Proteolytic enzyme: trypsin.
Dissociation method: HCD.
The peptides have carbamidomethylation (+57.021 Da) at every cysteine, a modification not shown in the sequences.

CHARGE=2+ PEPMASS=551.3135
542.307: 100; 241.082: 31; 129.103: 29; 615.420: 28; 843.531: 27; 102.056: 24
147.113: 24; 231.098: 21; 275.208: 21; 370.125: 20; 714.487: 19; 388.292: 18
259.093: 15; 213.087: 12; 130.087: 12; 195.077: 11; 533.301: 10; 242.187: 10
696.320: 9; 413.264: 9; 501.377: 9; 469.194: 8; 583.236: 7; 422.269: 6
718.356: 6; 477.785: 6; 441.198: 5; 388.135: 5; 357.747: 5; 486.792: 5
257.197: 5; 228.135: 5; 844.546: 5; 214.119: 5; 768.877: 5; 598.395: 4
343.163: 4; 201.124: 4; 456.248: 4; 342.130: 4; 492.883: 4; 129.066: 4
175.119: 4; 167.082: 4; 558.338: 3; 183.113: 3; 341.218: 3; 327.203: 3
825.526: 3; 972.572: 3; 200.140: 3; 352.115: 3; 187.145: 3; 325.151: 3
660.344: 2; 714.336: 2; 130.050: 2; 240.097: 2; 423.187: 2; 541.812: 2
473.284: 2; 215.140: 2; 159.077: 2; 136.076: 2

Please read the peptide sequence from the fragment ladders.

Neutral precursor mass: 1100.612 Da, from m/z 551.3135 at charge 2+.

In the y series, reading runs from the C-terminus and begins at water plus a proton (19.018):
y1 147.113: +128.095 = K
y2 275.208: +128.095 = K
y3 388.292: +113.084 = L/I
y4 501.377: +113.085 = L/I
y5 615.420: +114.043 = N
y6 714.487: +99.067 = V
y7 843.531: +129.044 = E
y8 972.572: +129.041 = perhaps E
Taking the last y ion from MH+ leaves 129.05 = E

b series, N-terminal end first, starting from the mass of a proton (1.007):
b2 259.093: +258.086 = perhaps E + E
b3 388.135: +129.042 = E
b? 714.336: +326.201 = an unresolved gap
Spacing between the final b ion and MH+ minus water: 369.27 = an unresolved gap

The steps fix E[129.041 Da]EVNLLKK, where a mass stands for residues that they leave open. Read L as L or I.

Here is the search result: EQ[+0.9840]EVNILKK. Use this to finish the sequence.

Q[+0.9840] weighs 129.043, for the gap of 129.041.
Its calculated mass is 1100.608 Da, and the precursor gives 1100.612.

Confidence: 0.99
Fragment ions: a1 at 102.056 | y1-18 at 129.103 | y1-17 at 130.087 | y1 at 147.113 | int NI-28 at 200.140 | int VN at 214.119 | int NI at 228.135 | a2 at 231.098 | b2-18 at 241.082 | int LK at 242.187 | y2-18 at 257.197 | b2 at 259.093 | y2 at 275.208 | int EVN-18 at 325.151 | int VNI at 327.203 | int NIL at 341.218 | int EVN at 343.163 | y6^2 at 357.747 | b3-18 at 370.125 | b3 at 388.135 | y3 at 388.292 | y7-18^2 at 413.264 | y7^2 at 422.269 | int EVNI at 456.248 | b4-18 at 469.194 | y8-18^2 at 477.785 | y8^2 at 486.792 | y4 at 501.377 | precursor-18^2 at 542.307 | b5-18 at 583.236 | y5-17 at 598.395 | y5 at 615.420 | b6-18 at 696.320 | b6 at 714.336 | y6 at 714.487 | y7-18 at 825.526 | y7 at 843.531 | y8 at 972.572